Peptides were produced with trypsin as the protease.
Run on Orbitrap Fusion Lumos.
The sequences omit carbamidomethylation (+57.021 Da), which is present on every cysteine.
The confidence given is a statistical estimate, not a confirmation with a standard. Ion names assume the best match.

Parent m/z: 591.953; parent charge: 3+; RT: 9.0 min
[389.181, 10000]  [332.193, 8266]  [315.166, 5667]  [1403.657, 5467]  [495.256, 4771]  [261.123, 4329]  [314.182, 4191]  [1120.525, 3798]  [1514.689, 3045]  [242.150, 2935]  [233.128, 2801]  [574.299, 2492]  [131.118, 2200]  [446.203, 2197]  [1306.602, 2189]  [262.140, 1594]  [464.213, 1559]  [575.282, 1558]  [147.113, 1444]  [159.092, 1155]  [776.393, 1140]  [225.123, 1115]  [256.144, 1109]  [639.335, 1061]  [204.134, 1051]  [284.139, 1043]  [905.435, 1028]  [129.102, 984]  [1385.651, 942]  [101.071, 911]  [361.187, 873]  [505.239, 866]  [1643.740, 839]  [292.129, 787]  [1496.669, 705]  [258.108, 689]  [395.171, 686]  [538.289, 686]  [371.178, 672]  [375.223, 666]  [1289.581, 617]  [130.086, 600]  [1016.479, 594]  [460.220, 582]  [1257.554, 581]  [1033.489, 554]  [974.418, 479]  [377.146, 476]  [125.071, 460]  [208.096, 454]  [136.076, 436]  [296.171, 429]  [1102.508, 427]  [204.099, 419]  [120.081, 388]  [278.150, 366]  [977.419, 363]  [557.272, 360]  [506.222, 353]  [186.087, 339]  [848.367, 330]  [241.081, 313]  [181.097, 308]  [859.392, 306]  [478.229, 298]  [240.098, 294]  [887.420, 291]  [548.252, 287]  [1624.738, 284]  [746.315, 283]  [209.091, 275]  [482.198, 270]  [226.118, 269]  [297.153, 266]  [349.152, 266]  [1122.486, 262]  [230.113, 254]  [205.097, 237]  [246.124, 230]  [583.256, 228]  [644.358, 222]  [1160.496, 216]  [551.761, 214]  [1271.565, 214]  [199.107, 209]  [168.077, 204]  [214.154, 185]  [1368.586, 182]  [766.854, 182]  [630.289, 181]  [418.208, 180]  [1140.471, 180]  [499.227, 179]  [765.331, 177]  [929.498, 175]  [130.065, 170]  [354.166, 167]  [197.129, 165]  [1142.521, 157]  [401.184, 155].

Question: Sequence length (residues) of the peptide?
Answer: It contains 14 residues.

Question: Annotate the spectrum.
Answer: 147.113 y1 +K | 262.140 y2 +D | 375.223 y3 +L | 538.289 y4 +Y | 639.335 y5 +T | 776.393 y6 +H | 905.435 y7 +E | 1033.489 y8 +Q | 1120.525 y9 +S | 1306.602 y10 +W | 1403.657 y11 +P | 766.854 y12++ +E | 242.150 b2 +LQ | 129.102 y1-H2O | 130.086 y1-NH3 | 887.420 y7-H2O | 1102.508 y9-H2O | 551.761 y9-H2O++ | 1289.581 y10-NH3 | 1385.651 y11-H2O | 1514.689 y12-H2O | 1643.740 y13-NH3 | 225.123 b2-NH3 | 354.166 b3-NH3 | 214.154 a2 | 482.198 int SQEH | 499.227 int PWSQ | 765.331 int PWSQEH | 101.071 immonium Q | 136.076 immonium Y | 159.092 immonium W

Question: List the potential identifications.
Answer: LQEPWSQEHTYLDK
Probability correct: 0.99